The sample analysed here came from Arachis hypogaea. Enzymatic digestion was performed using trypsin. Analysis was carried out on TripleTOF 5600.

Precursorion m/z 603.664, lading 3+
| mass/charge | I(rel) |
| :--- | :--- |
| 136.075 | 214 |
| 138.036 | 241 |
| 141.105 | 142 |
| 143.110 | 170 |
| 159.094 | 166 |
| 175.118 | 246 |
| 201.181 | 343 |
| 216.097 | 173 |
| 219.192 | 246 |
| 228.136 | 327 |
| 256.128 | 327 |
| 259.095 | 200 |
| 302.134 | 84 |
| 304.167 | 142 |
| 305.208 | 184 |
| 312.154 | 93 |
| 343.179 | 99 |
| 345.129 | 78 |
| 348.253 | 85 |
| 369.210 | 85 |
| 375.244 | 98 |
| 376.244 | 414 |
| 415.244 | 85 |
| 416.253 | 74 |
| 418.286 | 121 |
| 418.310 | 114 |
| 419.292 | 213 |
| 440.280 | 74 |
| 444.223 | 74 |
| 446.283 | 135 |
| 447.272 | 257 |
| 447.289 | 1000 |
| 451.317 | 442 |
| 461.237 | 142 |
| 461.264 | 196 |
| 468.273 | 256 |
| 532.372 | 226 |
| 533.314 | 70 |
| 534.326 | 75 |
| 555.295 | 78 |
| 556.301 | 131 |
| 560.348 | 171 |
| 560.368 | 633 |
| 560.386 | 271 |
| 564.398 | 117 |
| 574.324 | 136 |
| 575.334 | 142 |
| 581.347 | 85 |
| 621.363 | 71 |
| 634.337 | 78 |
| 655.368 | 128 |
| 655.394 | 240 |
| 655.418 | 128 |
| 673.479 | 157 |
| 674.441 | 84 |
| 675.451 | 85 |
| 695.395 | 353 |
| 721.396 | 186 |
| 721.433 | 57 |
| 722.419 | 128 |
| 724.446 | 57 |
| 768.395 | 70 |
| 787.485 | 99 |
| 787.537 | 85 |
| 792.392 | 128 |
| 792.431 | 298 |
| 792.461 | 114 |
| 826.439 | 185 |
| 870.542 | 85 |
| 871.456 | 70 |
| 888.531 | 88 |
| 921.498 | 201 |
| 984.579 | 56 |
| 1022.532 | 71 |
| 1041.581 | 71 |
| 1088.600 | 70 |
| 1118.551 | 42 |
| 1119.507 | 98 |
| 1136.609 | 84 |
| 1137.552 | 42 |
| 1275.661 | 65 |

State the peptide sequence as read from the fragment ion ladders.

The precursor has m/z 603.664 and charge 3+, which gives a neutral mass of 1807.970 Da.

y fragments, read from the C-terminus, starting with one water and one proton (19.018):
y1 175.118: +156.100 = R
y(n) 461.237: +286.119 = a gap that this step does not resolve
y(n) 574.324: +113.087 = L/I
y(n) 721.396: +147.072 = F
y(n) 792.431: +71.035 = A
y(n) 1022.532: +230.101 = maybe E + T, or M + V; order not shown
From the final y ion to the full peptide (MH+): 786.45 = a gap that this step does not resolve

b ions: N-terminus first, starting mass one proton (1.007):
b1 376.244: +375.237 = A with the terminal +304.21
b2 447.289: +71.045 = A
b3 560.368: +113.079 = L/I
b5 787.485: +227.117 = maybe L/I + N, or Q + V; order not shown
b6 888.531: +101.046 = T
b8 1088.600: +200.069 = maybe A + E; order not shown

Across the two ladders, b 888.531 to the complement of y 792.431: 129.02 = E

Result: [iTRAQ8plex]-AAL<227.117>TEAFL<286.119>R, incomplete where a mass is shown. Each L may be isoleucine.

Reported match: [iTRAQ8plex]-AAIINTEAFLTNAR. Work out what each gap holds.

Gap 227.117 -> IN (227.127)
Gap 286.119 -> TNA (286.128)
The whole peptide comes to 1808.010 Da, against 1807.970 measured.

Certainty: 0.99
Fragment annotation:
y(1)+	175.118
internal-TEA	302.134
whole tag	305.208
y(3)-NH3+	343.179
a(1)+	348.253
b(1)+	376.244
a(2)+	419.292
y(4)-NH3+	444.223
b(2)+	447.289
y(4)+	461.237
a(3)+	532.372
y(5)-H2O+	556.301
b(3)+	560.368
y(5)+	574.324
b(4)-H2O+	655.418
b(4)+	673.479
y(6)+	721.396
b(5)+	787.485
y(7)+	792.431
b(6)-H2O+	870.542
b(6)+	888.531
y(8)+	921.498
y(9)+	1022.532
b(8)+	1088.600
y(10)-H2O+	1118.551
y(10)-NH3+	1119.507
y(10)+	1136.609